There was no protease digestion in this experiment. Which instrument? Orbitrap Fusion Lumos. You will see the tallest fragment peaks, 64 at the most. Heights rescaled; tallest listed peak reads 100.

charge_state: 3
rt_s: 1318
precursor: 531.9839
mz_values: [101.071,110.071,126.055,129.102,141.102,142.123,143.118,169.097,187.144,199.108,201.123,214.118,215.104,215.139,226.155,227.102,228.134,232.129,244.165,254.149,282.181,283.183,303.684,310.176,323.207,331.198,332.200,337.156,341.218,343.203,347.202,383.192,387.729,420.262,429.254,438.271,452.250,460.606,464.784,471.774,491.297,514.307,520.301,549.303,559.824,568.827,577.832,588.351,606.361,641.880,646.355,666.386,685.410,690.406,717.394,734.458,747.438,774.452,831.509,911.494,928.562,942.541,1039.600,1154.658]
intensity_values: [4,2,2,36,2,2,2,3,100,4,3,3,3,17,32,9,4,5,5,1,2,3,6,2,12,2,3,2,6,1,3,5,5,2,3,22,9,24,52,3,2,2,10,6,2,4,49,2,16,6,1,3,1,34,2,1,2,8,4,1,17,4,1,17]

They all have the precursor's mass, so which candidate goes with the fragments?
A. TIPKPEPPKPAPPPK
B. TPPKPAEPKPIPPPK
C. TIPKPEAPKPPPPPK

A fits best.

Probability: 0.99
Explained peaks: y1-18 = 129.102; int PA-28 = 141.102; int PA = 169.097; a2 = 187.144; int PE-28 = 199.108; b2 = 215.139; y2-18 = 226.155; int PE = 227.102; y2 = 244.165; y6(2+) = 303.684; y3-18 = 323.207; y3 = 341.218; y4-18 = 420.262; y4 = 438.271; int PKPE = 452.250; y13(3+) = 460.606; y9(2+) = 464.784; int PPKPA = 491.297; y10-18(2+) = 520.301; int PKPEP = 549.303; y11-18(2+) = 568.827; y11(2+) = 577.832; int PPKPAP = 588.351; y6 = 606.361; y12(2+) = 641.880; int PKPEPP = 646.355; b6 = 666.386; y13(2+) = 690.406; y7 = 734.458; y8 = 831.509; y9 = 928.562; y10-18 = 1039.600; y11 = 1154.658